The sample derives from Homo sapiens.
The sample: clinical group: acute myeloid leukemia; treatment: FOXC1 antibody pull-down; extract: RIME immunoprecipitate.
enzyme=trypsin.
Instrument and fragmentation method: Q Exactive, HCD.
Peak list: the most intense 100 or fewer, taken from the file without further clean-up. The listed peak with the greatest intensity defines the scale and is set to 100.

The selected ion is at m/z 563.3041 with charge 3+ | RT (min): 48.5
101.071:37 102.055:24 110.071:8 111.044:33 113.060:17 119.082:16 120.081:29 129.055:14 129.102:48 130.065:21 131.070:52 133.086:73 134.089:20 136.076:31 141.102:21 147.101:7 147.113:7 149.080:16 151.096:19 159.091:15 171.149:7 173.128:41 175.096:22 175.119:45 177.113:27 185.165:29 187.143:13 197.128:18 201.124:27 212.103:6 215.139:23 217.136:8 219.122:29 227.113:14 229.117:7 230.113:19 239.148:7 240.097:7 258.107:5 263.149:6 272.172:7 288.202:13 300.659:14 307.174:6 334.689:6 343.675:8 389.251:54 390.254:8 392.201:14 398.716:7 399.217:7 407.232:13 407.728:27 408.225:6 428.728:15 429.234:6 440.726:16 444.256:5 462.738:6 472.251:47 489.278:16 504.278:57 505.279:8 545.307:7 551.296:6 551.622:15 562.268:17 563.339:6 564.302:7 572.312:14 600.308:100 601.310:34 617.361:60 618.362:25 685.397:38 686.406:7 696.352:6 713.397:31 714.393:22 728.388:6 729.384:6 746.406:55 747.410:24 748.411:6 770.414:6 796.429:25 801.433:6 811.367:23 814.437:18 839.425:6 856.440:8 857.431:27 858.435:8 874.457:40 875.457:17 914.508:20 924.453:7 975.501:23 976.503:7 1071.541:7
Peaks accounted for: 175.119 is y1 +R, 288.202 is y2 +L, 389.251 is y3 +T, 504.278 is y4 +D, 617.361 is y5 +L, 746.406 is y6 +E, 874.457 is y7 +Q, 975.501 is y8 +T, 472.251 is b4, 600.308 is b5 +Q, 300.659 is b5^2+, 713.397 is b6 +L, 814.437 is b7 +T, 407.728 is b7^2+, 1071.541 is b9 +QE, 728.388 is y6-18, 856.440 is y7-18, 857.431 is y7-17, 428.728 is y7-18^2+, 227.113 is b2-17, 796.429 is b7-18, 398.716 is b7-18^2+, 444.256 is a4, 572.312 is a5, 685.397 is a6, 101.071 is immonium Q, 102.055 is immonium E, 390.254 is y3 13C, 399.217 is b7-18^2+ 13C, 408.225 is b7^2+ 13C, 505.279 is y4 13C, 601.310 is b5 13C, 618.362 is y5 13C, 686.406 is a6 13C, 747.410 is y6 13C, 748.411 is y6 13C2, 858.435 is y7-17 13C, 875.457 is y7 13C, 976.503 is y8 13C
ID: SRVEQLTQELDTLR, 99%
Modifications: none
Chemical formula: C70H122N22O26
Theoretical neutral mass: 1686.8901 Da
Precursor mass error: +0.2 ppm
Share of listed intensity explained: 49%
Bond coverage: 10 of 13
Neutral mass: 1686.890 Da